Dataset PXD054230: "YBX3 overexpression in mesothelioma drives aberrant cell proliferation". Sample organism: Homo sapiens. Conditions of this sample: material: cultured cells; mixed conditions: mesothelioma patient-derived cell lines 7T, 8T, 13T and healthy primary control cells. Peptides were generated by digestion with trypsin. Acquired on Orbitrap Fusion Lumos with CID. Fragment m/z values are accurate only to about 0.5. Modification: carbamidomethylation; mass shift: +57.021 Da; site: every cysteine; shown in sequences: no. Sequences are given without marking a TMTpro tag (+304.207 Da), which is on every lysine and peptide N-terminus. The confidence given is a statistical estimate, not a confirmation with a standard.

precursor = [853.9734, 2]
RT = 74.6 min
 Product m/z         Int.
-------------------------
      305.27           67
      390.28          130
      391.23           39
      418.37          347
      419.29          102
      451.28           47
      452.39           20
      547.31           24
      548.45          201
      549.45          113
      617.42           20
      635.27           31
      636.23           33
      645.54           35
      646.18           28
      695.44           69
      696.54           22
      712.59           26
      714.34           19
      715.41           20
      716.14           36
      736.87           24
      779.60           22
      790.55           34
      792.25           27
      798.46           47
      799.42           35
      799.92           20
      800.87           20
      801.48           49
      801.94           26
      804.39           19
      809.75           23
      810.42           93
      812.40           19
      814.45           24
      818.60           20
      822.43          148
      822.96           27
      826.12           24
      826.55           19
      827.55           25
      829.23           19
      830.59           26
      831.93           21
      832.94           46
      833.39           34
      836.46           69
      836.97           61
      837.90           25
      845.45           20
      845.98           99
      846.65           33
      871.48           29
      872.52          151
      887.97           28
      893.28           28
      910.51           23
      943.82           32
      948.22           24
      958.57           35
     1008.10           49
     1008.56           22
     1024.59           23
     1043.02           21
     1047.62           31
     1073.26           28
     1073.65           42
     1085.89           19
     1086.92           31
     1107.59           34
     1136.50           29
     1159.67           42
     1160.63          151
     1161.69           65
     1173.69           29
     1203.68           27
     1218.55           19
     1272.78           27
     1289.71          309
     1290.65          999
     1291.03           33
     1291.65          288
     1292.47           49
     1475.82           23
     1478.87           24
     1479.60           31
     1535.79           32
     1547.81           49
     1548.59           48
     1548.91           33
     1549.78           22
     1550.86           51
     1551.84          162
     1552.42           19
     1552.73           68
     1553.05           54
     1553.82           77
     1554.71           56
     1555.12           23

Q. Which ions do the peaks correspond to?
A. 390.28 = a1; 418.37 = b1; 419.29 = b1 iso1; 451.28 = y1; 548.45 = y2; 798.46 = y4; 958.57 = y5; 1159.67 = b7; 1289.71 = y8

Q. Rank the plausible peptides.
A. IPSFCYSPK
How sure: firm, 98%
Also possible: -

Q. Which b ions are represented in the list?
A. b1 and b7.

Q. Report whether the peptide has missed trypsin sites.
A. No missed cleavages.

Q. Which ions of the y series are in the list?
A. y1, y2, y4, y5 and y8.